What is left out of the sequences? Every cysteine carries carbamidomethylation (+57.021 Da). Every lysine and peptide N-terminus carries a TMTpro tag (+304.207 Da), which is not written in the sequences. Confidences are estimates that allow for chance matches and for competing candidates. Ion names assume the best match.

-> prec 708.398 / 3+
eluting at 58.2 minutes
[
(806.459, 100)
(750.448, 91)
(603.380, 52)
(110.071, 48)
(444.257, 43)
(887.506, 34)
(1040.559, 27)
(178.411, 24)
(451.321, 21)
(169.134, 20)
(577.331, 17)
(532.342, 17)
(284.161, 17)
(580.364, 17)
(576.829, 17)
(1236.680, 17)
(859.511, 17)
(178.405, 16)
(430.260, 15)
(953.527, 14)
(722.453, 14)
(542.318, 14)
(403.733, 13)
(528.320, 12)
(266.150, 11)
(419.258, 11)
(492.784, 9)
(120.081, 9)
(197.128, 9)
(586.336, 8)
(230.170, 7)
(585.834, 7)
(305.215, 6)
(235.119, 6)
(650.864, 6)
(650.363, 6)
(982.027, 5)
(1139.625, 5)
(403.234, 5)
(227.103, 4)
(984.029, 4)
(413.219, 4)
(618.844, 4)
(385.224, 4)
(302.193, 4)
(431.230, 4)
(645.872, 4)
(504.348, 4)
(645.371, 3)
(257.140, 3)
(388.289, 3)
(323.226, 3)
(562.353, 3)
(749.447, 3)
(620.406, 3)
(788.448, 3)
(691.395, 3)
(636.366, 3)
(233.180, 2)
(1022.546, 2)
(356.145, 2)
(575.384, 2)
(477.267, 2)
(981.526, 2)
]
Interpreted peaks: 110.071 -> Imm-H, 120.081 -> Imm-F, 169.134 -> int(PV-CO), 197.128 -> int(PV), 227.103 -> int(PE), 235.119 -> int(HP), 266.150 -> int(PVS-H2O), 284.161 -> int(PVS), 305.215 -> cleaved tag, 356.145 -> int(PEE), 403.733 -> y4++, 419.258 -> b1, 431.230 -> int(PVSF), 444.257 -> b5++, 451.321 -> y1, 477.267 -> y5++, 492.784 -> b6++, 504.348 -> a2, 532.342 -> b2, 542.318 -> b7++, 562.353 -> y2-H2O, 575.384 -> a3, 576.829 -> b8-H2O++, 577.331 -> b8-H2O++ iso1, 580.364 -> y2, 585.834 -> b8++, 586.336 -> b8++ iso1, 603.380 -> b3, 618.844 -> y8++, 650.363 -> b9-H2O++, 650.864 -> b9-H2O++ iso1, 691.395 -> y3-H2O, 722.453 -> a4, 750.448 -> b4, 788.448 -> y4-H2O, 806.459 -> y4, 859.511 -> a5, 887.506 -> b5, 953.527 -> y5, 1022.546 -> y6-H2O, 1040.559 -> y6, 1139.625 -> y7, 1236.680 -> y8
Peptide call: NIAFHPVSFPEEK
Chance of being right: 0.99
Modified residues: only the fixed ones; Cleavages seen: 11 of 12; Source protein: Inactive tyrosine-protein kinase PRAG1 (PRAG1, Q86YV5); Position in protein: 174-186; Species: Homo sapiens; Neutral mass: 2122.172 Da; Order taken from the database: P10-E11

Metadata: Source species: Homo sapiens. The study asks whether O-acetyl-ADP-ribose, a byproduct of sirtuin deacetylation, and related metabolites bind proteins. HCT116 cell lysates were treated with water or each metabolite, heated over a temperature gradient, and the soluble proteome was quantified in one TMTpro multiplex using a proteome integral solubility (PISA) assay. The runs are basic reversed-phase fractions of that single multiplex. Sample details: strain: HCT116; material: cell lysate; extract: soluble fraction after 48-58 °C heat gradient; multiplexed treatments: water control, O-acetyl-ADP-ribose, ADP-ribose, nicotinamide, NAD, AMP (1 mM each). Proteins were digested with trypsin. Instrument: Orbitrap Fusion Lumos (fragmentation by HCD).